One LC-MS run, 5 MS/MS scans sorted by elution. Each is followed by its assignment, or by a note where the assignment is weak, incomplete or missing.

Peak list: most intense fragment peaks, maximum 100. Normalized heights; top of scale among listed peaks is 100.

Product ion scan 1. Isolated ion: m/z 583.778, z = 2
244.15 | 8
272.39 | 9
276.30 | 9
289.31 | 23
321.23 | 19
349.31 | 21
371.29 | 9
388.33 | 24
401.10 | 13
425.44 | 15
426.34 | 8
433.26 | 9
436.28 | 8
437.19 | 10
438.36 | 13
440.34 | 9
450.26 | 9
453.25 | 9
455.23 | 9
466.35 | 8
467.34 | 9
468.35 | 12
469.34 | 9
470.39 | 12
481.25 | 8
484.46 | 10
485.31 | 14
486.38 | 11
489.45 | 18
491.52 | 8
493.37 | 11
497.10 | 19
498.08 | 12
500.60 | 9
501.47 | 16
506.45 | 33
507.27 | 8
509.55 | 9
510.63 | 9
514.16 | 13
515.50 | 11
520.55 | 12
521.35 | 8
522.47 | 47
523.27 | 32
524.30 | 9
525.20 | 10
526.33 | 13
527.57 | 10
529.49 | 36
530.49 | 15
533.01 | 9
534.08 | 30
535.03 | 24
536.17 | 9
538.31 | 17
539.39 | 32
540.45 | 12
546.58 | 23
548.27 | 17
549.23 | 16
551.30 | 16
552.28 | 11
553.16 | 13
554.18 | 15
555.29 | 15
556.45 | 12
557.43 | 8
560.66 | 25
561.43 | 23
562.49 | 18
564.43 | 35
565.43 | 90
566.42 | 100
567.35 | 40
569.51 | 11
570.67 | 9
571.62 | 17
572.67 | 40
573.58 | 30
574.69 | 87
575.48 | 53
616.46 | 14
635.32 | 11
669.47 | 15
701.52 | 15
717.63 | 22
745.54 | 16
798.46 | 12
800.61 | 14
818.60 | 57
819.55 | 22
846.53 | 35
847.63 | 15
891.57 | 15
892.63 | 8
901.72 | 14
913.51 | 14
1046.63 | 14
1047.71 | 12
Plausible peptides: unidentified

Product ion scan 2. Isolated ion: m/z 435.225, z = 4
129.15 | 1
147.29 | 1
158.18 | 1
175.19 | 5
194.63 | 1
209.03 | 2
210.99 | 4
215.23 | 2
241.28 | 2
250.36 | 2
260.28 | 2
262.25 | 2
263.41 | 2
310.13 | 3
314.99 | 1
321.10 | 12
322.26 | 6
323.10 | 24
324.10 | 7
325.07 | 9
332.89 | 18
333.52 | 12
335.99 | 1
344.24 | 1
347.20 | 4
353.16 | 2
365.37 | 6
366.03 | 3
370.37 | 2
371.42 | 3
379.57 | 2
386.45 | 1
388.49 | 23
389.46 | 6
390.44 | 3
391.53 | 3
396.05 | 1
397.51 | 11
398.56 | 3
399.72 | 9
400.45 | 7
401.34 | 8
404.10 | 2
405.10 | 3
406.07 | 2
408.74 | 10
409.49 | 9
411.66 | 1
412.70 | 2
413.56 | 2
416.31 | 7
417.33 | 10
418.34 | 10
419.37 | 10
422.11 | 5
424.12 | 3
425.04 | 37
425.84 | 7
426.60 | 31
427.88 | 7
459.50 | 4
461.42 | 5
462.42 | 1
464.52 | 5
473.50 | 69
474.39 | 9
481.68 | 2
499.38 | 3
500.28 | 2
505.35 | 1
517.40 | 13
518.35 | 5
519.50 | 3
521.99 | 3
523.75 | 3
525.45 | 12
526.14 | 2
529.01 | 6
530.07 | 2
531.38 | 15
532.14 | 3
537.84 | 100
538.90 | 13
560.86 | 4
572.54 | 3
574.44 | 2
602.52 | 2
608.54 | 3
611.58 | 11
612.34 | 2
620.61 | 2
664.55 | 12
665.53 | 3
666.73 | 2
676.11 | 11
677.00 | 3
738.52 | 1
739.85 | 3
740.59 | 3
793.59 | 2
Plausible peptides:
  KMAGEM(ox)AEGLRYIPR | 0.85
PTMs: oxidation on M6; From protein: Fractalkine (CX3CL1, P78423)
Fragment matches: 175.19 (y1), 611.58 (y10^2), 676.11 (y11^2), 388.49 (b4), 517.40 (b5), 664.55 (b6), 332.89 (b6^2), 370.37 (b4-H2O), 389.46 (b4 M+1), 518.35 (b5 M+1), 665.53 (b6 M+1)

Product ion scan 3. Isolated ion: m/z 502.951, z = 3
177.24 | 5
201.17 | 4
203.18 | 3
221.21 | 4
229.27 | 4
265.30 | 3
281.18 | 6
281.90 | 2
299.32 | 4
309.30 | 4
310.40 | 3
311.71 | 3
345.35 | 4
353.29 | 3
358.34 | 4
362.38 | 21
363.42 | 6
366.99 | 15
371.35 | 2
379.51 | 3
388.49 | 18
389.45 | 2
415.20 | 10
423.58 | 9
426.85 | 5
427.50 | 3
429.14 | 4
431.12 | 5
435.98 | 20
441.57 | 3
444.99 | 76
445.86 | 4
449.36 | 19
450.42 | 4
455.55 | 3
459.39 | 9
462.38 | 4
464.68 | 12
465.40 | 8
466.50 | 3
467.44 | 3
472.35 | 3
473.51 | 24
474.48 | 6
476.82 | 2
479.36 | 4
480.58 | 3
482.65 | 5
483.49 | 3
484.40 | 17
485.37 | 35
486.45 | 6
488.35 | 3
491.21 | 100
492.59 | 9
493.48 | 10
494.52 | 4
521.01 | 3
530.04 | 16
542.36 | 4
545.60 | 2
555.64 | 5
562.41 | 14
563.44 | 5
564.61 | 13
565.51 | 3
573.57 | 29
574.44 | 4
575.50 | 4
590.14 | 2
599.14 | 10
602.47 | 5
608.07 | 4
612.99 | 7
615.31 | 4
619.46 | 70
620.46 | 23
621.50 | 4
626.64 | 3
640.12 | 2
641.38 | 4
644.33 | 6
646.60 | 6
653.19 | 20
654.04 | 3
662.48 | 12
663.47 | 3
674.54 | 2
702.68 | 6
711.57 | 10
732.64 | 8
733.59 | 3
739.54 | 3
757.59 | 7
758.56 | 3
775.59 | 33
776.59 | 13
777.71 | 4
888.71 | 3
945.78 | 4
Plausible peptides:
  TTTTTGVLLGISSQK | 0.99
PTMs: none; From protein: Laminin subunit alpha-2 (LAMA2, P24043)
Fragment matches: 362.38 (y3), 449.36 (y4), 562.41 (y5), 619.46 (y6), 732.64 (y7), 366.99 (y7^2), 423.58 (y8^2), 653.19 (y13^2), 203.18 (b2), 662.48 (b7), 775.59 (b8), 388.49 (b8^2), 888.71 (b9), 444.99 (b9^2), 530.04 (b11^2), 573.57 (b12^2), 492.59 (y10-H2O^2), 488.35 (b5-H2O), 435.98 (b9-H2O^2), 564.61 (b12-H2O^2), 363.42 (y3 M+1), 450.42 (y4 M+1), 620.46 (y6 M+1), 663.47 (b7 M+1), 733.59 (y7 M+1), 776.59 (b8 M+1)

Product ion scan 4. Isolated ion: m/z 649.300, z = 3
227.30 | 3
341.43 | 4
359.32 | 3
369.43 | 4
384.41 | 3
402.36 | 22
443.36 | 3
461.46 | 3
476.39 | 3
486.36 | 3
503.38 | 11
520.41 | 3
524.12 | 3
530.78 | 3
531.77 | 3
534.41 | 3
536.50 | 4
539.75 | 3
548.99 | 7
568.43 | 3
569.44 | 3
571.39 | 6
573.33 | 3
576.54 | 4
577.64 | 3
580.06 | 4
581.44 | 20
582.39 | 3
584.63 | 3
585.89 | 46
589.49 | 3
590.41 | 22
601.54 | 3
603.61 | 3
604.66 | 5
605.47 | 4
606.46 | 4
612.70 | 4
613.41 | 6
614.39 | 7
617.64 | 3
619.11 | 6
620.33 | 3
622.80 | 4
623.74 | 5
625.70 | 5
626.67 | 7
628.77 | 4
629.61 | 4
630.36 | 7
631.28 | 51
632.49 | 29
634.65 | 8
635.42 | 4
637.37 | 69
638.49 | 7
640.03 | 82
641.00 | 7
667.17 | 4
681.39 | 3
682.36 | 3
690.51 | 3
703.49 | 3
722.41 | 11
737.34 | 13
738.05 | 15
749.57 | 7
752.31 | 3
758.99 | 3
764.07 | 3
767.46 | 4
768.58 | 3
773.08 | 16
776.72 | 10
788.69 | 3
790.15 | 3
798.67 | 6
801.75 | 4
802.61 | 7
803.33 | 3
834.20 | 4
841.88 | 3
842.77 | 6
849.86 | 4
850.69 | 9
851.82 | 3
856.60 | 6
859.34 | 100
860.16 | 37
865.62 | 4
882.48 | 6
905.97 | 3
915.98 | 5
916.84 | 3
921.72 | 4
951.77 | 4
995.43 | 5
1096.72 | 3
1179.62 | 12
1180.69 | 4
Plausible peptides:
  DTC(cam)FEGGDITTVFTPSAK | 0.99
PTMs: carbamidomethylation on C3; From protein: Coagulation factor XI (F11, P03951)
Fragment matches: 402.36 (y4), 503.38 (y5), 749.57 (y7), 850.69 (y8), 767.46 (b7), 882.48 (b8), 995.43 (b9), 722.41 (b13^2), 773.08 (b14^2), 581.44 (y11-H2O^2), 776.72 (y15-H2O^2), 640.03 (b12-H2O^2), 590.41 (y11^2 or b11-H2O^2), 1179.62 (y11 or b11-H2O), 851.82 (y8 M+1)

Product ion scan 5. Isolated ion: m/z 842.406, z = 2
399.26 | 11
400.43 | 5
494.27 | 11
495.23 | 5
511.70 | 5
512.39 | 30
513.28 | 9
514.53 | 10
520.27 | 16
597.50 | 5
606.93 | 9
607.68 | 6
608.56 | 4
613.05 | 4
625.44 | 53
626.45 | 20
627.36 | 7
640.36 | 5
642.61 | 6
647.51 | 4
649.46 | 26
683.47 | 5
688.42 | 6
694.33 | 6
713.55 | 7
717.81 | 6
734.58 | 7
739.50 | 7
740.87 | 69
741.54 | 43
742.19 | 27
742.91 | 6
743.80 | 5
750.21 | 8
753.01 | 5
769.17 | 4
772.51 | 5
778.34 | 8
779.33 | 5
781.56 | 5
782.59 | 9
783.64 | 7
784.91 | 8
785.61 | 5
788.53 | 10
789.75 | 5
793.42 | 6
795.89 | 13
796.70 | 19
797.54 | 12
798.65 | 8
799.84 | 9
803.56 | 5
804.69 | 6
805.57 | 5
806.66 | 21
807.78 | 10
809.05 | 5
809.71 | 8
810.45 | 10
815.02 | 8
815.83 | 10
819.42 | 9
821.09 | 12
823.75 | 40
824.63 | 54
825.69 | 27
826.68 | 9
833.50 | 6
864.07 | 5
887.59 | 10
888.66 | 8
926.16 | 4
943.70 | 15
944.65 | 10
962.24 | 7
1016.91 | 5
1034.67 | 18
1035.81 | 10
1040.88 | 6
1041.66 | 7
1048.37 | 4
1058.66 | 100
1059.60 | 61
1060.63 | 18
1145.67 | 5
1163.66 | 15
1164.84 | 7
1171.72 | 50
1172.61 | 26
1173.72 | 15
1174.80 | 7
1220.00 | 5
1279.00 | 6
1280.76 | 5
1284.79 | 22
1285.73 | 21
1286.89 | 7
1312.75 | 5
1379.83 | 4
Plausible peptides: no confident match

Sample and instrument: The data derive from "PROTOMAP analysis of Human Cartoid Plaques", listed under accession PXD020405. Origin (species): Homo sapiens. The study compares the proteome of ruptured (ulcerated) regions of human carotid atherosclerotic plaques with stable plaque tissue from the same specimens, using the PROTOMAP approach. 100 µg protein extract separated on 10% SDS-PAGE; each lane cut into 22 bands, in-gel trypsin digestion; label-free LC-MS/MS on LTQ or LTQ Orbitrap Velos. Experimental condition: material: carotid atherosclerotic plaque tissue; clinical group: carotid atherosclerosis; method: SDS-PAGE in-gel tryptic digest, label-free LC-MS/MS; fraction: gel band 7. Protease: trypsin. Frag. method: CID. MS2 resolution: low (0.5 m/z tolerance).